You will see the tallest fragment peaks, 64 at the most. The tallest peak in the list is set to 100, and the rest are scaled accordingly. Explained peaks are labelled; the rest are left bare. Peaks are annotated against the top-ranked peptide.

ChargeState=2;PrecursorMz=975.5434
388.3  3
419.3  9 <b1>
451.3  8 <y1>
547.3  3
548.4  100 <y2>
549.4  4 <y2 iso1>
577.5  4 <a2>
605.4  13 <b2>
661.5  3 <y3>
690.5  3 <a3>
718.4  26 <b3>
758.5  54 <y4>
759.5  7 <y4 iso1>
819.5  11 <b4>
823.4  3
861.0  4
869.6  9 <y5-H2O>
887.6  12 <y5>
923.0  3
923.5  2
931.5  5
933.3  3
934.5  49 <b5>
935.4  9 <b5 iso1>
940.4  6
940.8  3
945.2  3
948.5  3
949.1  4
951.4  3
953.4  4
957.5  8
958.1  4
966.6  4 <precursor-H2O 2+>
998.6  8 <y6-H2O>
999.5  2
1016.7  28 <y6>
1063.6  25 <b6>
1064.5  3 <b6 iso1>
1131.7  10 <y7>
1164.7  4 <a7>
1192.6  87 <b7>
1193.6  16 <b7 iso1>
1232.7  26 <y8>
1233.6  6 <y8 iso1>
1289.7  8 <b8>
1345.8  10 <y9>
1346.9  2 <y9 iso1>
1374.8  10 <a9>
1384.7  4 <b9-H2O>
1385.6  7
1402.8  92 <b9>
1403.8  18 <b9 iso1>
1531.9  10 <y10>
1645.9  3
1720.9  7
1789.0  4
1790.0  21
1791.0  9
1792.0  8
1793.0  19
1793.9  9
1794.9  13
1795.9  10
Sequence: (tmtpro)-NWITDEEPLPK(tmtpro) (confidence 99%)
Monoisotopic mass: 1949.0755 Da
Error: -1.7 ppm
Intensity explained: 80%
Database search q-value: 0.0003
Protein match: Mini-circle protein (KY5_7687c, A0A291QMQ2)
Position in protein: 98-108
Protein's organism: Streptomyces formicae

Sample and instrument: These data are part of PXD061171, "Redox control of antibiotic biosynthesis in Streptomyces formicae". Material from Streptomyces formicae was analysed. Sample details: material: whole-cell biomass; medium: SFM agar; time: 5 days growth. Enzyme used for proteolysis: trypsin. Instrument: Orbitrap Eclipse, CID. MS2 resolution: low (0.5 m/z tolerance).